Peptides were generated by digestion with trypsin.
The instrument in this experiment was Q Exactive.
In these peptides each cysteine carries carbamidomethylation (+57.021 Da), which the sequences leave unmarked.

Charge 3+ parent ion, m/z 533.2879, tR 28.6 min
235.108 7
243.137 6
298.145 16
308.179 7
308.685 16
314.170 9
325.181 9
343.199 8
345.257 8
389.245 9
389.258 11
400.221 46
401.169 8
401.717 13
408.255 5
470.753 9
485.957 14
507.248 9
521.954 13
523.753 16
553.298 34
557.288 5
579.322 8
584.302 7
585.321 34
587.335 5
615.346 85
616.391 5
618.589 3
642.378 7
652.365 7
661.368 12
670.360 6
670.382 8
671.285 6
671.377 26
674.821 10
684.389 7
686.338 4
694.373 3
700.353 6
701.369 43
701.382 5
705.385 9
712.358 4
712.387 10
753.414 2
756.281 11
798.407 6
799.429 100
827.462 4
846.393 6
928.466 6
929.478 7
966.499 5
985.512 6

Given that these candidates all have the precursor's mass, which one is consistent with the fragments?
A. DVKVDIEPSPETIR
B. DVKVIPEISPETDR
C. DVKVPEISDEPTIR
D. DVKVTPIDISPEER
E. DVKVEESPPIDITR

Select A (DVKVDIEPSPETIR).

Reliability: high, 99%
Annotated peaks: 308.18 y5++, 325.18 b3-H2O, 343.20 b3, 389.25 y3, 400.22 b7++, 557.29 b5, 615.35 y5, 652.37 b6-H2O, 670.38 b6, 712.36 b13++, 799.43 b7, 928.47 y8